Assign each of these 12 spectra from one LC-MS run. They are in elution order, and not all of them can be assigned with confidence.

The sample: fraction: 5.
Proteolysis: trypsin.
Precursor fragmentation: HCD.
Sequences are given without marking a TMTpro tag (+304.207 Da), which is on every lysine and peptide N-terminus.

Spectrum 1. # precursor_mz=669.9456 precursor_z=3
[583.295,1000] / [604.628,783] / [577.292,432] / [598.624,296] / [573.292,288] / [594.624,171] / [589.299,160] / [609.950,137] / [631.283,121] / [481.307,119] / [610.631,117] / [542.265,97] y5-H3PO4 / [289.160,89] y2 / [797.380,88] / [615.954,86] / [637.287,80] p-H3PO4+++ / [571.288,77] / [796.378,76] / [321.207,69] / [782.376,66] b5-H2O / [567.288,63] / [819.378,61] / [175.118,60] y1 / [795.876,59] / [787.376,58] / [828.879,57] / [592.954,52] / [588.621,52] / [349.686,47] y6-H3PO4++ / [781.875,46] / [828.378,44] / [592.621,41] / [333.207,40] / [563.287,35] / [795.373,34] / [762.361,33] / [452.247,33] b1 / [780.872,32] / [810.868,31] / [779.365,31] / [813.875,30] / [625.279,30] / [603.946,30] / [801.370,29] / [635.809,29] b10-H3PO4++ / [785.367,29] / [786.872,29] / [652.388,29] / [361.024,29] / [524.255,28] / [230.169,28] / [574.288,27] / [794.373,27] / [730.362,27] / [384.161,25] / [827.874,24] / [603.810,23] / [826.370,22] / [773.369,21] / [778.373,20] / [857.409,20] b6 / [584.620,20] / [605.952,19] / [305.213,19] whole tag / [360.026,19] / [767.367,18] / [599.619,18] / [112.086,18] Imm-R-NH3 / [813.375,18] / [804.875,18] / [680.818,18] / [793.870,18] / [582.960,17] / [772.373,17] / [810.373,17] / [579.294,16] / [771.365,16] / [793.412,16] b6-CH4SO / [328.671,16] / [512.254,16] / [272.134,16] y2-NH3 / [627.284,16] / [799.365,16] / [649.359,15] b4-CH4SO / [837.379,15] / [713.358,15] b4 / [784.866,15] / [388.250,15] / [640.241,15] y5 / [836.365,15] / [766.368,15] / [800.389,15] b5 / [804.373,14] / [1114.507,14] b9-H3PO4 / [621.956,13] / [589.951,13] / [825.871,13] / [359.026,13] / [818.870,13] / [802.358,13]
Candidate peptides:
* M(ox)FGGSGTSS(ph)RPSS(ph)NR - very low
* M(ox)FGGSGTS(ph)SRPSS(ph)NR - very low
* M(ox)FGGSGTSS(ph)RPS(ph)SNR - very low
* M(ox)FGGSGT(ph)SSRPSS(ph)NR - very low
Localization is not certain.

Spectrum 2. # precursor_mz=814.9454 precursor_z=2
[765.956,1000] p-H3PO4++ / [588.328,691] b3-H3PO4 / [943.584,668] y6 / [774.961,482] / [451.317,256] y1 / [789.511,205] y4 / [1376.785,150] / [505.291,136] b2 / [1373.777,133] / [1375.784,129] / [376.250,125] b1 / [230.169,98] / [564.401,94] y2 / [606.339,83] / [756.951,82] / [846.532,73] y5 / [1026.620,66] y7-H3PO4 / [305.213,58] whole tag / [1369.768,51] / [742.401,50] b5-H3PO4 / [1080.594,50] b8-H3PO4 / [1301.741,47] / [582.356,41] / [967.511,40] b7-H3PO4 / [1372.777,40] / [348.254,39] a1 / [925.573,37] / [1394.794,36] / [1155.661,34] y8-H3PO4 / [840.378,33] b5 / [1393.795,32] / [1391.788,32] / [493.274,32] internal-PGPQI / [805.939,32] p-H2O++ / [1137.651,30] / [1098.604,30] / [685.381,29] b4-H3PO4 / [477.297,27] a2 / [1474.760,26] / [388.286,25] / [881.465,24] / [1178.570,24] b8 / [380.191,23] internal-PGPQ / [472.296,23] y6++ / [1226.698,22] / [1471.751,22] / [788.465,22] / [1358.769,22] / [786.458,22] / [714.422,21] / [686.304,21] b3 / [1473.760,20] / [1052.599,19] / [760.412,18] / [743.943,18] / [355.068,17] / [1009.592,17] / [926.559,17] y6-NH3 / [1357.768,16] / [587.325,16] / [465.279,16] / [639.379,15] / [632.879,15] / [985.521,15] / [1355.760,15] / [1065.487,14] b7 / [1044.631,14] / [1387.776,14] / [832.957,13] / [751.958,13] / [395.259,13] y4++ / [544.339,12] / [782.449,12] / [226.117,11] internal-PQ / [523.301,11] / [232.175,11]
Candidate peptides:
* AET(ph)PGPQIK - very high
Mass error: -4.2 ppm
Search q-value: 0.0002

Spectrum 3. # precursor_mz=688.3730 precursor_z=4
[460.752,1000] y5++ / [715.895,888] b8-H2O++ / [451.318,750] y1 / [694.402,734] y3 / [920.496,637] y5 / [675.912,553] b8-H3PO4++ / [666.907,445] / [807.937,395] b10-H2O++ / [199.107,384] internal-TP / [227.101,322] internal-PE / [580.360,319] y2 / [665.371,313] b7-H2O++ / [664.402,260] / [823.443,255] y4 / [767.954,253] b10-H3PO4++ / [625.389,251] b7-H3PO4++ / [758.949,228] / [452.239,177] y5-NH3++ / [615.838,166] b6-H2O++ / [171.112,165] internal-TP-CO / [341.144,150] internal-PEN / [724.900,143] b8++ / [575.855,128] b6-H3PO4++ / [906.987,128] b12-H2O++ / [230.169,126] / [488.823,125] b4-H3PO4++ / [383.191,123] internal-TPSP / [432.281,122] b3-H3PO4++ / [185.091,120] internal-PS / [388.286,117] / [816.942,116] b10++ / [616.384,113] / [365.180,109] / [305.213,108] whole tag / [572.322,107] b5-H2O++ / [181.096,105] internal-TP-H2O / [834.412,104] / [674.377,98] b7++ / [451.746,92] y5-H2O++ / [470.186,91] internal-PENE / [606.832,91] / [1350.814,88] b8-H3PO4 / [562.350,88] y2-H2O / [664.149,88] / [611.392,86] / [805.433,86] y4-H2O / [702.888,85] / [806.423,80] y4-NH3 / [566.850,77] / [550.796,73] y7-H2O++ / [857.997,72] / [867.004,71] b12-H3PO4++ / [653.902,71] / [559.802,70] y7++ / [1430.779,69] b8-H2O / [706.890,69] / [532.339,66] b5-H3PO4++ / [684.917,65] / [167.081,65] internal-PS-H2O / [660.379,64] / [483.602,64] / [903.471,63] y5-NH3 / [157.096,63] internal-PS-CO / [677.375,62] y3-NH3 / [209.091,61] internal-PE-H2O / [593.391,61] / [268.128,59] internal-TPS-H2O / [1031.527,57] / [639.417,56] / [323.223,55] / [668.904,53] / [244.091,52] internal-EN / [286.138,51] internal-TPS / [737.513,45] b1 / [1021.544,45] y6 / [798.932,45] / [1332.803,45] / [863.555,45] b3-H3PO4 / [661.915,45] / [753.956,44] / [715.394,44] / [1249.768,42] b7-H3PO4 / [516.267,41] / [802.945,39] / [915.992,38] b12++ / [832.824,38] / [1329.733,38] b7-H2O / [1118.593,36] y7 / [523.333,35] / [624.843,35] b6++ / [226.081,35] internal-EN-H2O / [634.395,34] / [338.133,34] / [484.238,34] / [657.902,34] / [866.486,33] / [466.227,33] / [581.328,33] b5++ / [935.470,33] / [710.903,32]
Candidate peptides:
* KGS(ph)LSSVTPSPTPENEK - very high
Mass error: -3.3 ppm

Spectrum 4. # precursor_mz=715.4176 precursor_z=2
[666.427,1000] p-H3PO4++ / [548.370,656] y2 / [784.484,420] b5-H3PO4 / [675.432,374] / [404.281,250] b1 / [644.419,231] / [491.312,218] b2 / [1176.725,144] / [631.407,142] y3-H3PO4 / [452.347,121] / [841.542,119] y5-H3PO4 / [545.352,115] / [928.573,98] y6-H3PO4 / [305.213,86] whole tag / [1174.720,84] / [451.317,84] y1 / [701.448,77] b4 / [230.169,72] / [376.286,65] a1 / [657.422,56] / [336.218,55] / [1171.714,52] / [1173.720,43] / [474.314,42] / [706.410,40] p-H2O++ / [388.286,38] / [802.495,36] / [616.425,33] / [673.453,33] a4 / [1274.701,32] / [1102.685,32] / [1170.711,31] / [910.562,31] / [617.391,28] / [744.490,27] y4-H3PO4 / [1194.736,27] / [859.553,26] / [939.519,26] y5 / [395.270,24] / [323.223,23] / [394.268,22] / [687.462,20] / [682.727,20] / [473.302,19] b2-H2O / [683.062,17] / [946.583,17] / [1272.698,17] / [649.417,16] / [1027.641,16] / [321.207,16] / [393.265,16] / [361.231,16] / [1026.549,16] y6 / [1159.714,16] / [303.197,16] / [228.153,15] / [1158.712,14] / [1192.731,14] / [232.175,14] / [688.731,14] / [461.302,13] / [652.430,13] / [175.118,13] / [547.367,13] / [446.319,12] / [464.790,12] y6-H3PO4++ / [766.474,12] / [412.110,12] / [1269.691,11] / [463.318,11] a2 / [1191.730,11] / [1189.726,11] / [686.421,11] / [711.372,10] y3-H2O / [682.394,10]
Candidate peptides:
* VSPLT(ph)PK - very high
Mass error: -2.2 ppm
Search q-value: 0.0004

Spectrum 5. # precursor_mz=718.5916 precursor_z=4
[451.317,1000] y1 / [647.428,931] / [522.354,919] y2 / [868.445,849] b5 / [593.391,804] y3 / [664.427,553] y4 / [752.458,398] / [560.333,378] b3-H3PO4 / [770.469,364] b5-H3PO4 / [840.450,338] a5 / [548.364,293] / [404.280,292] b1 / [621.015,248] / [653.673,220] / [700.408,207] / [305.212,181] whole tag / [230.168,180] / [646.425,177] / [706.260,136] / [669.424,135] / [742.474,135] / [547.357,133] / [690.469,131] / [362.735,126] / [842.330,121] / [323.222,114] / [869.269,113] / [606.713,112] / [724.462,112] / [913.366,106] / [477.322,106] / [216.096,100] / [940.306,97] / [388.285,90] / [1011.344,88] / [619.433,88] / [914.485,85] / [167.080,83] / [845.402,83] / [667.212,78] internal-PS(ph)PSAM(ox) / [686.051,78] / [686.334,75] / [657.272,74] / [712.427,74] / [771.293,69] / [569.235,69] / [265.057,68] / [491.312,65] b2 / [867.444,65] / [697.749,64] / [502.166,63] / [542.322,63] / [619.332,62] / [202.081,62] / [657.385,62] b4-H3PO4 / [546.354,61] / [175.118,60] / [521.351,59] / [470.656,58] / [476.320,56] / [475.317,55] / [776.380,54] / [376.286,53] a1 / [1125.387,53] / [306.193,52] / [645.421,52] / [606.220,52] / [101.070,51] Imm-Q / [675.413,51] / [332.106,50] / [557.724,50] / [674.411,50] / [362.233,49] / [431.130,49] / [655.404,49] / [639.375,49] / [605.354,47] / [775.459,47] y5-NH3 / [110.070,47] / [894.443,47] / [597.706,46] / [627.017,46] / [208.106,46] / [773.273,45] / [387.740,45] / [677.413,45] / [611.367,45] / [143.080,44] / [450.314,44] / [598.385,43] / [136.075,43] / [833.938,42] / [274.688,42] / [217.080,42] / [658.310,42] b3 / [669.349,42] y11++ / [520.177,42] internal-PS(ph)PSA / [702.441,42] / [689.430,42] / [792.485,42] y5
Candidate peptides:
* VSS(ph)PLPS(ph)PSAM(ox)SDAANSQAAAK - moderate
* VSS(ph)PLPSPS(ph)AM(ox)SDAANSQAAAK - very low
* VSS(ph)PLPSPSAM(ox)S(ph)DAANSQAAAK - very low
Localization is not certain.

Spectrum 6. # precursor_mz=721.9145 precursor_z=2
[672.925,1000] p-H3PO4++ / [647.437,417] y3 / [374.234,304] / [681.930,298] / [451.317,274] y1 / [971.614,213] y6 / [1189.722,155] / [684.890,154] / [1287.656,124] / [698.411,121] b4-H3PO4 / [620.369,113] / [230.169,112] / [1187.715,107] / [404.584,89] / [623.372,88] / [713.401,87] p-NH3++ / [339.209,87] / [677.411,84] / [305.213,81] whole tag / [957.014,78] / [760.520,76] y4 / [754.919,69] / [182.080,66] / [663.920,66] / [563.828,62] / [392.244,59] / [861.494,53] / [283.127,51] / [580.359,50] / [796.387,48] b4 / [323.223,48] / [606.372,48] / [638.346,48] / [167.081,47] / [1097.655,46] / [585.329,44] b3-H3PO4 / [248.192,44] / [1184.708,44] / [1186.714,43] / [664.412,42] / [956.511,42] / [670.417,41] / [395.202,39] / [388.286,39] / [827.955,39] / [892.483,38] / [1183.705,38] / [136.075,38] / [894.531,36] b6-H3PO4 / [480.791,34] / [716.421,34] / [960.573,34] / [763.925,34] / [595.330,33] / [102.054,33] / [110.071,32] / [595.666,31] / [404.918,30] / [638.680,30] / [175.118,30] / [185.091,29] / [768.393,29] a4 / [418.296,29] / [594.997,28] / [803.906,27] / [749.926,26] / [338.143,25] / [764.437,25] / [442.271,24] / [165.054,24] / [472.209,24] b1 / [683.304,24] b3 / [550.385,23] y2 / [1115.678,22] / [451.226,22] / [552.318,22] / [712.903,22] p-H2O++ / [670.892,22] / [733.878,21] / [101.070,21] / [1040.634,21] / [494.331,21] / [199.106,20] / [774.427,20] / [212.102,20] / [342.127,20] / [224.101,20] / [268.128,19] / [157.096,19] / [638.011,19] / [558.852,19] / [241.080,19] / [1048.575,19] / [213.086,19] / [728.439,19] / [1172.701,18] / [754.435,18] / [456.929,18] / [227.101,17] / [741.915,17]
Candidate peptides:
* S(ph)PNLPVK - very high
Mass error: -3.2 ppm
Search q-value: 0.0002

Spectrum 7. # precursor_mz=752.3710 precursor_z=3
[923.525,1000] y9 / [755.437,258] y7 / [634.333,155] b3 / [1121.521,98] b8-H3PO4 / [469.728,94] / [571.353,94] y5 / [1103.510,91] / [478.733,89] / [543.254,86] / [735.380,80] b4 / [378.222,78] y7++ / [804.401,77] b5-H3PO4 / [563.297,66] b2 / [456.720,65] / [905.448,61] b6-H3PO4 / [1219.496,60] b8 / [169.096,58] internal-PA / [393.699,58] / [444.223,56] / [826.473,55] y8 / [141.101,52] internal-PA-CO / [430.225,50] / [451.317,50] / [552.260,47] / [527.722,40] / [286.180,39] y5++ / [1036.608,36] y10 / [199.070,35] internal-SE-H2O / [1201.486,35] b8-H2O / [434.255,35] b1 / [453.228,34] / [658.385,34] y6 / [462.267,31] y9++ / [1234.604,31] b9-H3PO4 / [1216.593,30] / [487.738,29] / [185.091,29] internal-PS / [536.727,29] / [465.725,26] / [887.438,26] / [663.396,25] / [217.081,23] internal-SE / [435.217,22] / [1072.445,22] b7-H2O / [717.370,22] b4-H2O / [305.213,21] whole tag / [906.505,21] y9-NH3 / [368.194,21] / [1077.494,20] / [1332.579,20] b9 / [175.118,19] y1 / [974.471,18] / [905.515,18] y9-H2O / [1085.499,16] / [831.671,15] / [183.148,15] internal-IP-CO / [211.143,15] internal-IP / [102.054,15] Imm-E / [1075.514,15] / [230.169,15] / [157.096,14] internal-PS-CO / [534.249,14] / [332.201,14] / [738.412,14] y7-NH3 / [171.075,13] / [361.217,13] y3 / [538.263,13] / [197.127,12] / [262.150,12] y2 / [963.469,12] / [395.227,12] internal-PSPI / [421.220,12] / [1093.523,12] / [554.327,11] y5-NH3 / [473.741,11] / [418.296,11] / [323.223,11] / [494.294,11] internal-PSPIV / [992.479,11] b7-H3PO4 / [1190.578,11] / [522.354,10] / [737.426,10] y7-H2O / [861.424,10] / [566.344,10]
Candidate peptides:
* EEATS(ph)TSEIPAPSPIVSR - high
* EEATST(ph)SEIPAPSPIVSR - very low
Localization is not certain.
Mass error: -6.3 ppm
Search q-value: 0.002

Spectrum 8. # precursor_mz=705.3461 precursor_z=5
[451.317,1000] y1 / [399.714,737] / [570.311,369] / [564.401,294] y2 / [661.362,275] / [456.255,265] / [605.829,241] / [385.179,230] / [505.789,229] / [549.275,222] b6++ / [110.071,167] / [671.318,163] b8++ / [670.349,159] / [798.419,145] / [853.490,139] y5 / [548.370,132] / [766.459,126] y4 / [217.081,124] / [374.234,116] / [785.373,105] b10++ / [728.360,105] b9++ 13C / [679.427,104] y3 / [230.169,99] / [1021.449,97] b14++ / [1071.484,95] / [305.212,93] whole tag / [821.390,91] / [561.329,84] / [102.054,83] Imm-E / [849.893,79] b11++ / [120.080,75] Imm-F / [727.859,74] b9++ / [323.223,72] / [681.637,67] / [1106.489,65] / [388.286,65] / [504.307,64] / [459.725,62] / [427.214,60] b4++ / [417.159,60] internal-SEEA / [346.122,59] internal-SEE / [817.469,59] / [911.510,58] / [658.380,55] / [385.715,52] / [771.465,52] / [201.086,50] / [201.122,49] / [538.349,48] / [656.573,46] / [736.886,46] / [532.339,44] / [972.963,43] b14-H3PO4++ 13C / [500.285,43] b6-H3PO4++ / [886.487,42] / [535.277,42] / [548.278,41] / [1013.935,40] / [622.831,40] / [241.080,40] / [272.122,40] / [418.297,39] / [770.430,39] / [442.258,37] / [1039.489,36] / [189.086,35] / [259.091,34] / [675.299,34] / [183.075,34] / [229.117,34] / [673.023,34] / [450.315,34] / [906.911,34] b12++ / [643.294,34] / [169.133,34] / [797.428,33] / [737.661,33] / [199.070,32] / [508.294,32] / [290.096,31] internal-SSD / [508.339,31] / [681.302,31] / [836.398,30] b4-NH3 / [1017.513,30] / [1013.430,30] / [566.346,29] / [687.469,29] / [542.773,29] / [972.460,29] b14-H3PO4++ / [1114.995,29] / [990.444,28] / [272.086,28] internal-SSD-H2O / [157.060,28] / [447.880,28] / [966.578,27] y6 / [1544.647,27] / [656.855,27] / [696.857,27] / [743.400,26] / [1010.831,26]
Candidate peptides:
* S(ph)PQRPFPM(ox)IDENNDVSEEALSSDIK - high
Mass error: +1.7 ppm
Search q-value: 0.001

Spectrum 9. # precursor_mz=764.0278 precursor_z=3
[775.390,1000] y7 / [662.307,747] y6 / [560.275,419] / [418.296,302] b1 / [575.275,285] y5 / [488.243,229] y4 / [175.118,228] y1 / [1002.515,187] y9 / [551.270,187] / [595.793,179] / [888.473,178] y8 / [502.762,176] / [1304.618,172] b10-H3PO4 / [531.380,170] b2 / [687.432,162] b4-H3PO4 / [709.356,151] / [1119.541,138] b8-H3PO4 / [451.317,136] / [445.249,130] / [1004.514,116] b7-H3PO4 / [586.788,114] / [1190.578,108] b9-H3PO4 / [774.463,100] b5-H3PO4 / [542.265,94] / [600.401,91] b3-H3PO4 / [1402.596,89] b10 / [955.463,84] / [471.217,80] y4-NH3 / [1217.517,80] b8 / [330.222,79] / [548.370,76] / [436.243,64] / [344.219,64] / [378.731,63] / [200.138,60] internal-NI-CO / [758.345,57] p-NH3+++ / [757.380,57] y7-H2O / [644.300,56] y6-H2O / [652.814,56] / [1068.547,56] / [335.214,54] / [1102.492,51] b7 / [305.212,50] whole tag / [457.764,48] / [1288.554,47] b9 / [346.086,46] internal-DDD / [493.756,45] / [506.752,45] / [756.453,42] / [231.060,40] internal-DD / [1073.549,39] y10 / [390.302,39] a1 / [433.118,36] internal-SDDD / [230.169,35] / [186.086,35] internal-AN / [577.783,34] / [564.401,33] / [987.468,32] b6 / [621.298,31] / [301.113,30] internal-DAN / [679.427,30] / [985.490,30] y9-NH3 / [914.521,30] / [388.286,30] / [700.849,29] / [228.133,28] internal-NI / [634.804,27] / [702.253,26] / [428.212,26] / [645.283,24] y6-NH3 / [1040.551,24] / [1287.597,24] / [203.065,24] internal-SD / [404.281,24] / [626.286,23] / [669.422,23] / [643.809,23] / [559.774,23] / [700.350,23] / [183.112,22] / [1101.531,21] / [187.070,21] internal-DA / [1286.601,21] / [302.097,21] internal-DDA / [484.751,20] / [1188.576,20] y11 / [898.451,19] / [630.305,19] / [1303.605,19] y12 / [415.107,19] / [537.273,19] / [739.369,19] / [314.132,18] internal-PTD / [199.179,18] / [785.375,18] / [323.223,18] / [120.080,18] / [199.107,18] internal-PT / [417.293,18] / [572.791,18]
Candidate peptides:
* LLS(ph)SSDDDANILSSPTDR - moderate
* LLSS(ph)SDDDANILSSPTDR - very low
Localization is not certain.

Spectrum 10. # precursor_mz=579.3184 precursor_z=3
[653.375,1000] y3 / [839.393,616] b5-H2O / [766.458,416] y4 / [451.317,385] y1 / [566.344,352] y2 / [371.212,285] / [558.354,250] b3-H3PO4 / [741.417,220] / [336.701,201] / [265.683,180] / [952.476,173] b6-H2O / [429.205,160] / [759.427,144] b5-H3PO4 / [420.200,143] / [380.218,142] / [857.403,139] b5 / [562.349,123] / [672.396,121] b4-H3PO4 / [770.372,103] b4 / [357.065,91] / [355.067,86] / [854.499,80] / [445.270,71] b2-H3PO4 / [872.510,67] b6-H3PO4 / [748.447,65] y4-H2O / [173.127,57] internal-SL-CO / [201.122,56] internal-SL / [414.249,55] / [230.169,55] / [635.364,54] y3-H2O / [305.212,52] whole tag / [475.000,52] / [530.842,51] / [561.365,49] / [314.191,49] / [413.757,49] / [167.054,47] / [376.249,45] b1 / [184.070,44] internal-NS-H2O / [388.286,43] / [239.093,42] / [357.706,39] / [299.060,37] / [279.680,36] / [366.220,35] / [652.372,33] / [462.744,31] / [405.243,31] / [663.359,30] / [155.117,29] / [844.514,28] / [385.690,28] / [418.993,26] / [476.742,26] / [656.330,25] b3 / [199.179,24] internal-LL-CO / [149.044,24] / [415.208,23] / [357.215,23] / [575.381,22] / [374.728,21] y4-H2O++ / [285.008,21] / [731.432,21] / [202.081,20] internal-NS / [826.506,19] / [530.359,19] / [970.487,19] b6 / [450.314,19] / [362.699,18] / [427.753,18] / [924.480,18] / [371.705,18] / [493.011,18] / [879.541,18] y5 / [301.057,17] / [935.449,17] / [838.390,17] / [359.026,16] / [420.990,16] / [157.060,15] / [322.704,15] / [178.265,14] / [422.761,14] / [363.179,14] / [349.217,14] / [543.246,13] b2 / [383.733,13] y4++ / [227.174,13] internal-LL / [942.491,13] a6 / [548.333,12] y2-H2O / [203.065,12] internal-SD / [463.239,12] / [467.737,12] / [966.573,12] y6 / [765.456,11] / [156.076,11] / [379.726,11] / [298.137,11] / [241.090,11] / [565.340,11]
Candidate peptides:
* AS(ph)INSLLSDK - very high
Mass error: -4.6 ppm
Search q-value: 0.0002

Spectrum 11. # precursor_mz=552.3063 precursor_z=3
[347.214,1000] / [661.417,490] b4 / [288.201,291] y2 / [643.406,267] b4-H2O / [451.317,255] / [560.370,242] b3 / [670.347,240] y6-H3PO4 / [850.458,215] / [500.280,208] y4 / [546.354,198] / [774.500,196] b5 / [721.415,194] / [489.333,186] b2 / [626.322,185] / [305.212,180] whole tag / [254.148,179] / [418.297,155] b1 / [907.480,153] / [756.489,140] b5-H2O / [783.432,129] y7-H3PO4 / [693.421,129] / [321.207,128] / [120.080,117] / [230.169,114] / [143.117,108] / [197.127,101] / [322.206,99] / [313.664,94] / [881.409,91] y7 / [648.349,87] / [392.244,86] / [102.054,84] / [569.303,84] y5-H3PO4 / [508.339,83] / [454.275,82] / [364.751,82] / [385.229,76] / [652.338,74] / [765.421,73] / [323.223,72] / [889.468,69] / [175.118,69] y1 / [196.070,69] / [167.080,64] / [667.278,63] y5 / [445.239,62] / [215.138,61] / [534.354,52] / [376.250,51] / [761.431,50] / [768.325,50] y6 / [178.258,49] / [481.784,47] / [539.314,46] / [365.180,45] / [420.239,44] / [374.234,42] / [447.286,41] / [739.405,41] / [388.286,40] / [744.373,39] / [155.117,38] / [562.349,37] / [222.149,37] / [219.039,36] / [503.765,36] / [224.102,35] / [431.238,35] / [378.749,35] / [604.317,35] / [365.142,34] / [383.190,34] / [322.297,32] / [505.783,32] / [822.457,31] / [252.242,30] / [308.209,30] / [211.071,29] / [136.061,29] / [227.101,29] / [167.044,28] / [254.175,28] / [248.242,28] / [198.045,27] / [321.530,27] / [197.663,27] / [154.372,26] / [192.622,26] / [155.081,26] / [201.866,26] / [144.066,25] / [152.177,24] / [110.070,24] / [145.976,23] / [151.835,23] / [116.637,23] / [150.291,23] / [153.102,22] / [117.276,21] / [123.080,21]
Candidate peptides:
* IAATILTS(ph)PDLR - very high
Mass error: -3.4 ppm
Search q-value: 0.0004

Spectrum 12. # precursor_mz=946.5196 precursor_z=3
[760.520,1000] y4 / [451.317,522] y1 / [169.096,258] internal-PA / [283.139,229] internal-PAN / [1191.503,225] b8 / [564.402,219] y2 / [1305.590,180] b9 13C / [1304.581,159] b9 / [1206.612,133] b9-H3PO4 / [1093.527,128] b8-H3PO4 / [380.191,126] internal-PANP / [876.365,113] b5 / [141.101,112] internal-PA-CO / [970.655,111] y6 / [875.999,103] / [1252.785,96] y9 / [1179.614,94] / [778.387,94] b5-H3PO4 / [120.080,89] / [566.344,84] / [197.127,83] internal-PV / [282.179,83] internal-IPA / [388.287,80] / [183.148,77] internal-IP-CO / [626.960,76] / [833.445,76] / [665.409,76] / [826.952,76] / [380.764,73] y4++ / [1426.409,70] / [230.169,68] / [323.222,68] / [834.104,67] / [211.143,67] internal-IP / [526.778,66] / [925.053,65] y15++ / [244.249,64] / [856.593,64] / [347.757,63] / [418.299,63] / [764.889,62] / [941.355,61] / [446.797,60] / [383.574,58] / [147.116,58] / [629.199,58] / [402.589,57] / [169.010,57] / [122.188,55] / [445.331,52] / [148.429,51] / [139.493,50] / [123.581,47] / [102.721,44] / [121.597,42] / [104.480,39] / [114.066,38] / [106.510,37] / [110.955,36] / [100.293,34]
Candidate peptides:
* TSS(ph)TDLSDIPALPANPIPVIK - very low
* TS(ph)STDLSDIPALPANPIPVIK - very low
* TSST(ph)DLSDIPALPANPIPVIK - very low
* T(ph)SSTDLSDIPALPANPIPVIK - very low
Localization is not certain.